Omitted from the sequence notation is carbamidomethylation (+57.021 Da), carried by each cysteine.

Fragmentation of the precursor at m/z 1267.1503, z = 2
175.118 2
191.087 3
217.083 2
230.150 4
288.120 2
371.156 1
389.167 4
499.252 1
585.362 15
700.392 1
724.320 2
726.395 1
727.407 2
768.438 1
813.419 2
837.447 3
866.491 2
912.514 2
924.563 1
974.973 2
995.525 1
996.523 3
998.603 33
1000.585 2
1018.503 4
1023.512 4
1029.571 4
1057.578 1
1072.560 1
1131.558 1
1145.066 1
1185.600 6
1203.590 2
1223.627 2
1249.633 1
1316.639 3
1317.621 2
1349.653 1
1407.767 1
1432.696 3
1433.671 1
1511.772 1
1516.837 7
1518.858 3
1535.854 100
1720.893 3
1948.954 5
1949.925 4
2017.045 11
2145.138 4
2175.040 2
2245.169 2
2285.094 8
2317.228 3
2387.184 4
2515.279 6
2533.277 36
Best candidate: SEATKPAQGQGAALTVGEHDPELVK (near certain)
Chemical formula: C108H177N31O39
Precursor mass error: +1.6 ppm
Source protein: Acetyltransferase (SRIMR7_27680, A0ABY3Z6K4)
Position in protein: 2-26
Neutral mass: 2532.286 Da
Order not fixed by the main ion series: S1-E2, P6-Q8, G9-A12, A13-L14, T15-V16, G17-E18, P21-E22, L23-V24
Assignments: y5 585.36, y6 700.39, y7 837.45, y9 1023.51, y11 1223.63, y13 1407.77, y17 1720.89, y20 2017.05, y21 2145.14, y23 2317.23, b2 217.08, b3 288.12, b4 389.17, b8 813.42, b20 1948.95, b20 2+ 974.97, b22 2175.04, b24 2387.18, b4-H2O 371.16, b5-H2O 499.25, b24-NH3 2+ 1185.60

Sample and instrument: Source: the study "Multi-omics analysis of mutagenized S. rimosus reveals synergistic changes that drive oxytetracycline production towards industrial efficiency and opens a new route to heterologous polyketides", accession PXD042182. The sample material stems from Streptomyces rimosus subsp. rimosus. Sample conditions: material: cells. Protease: trypsin. Tandem mass spectra were obtained on Q Exactive HF. Multiply charged fragments may be listed at their singly charged m/z, since the data were charge-deconvoluted.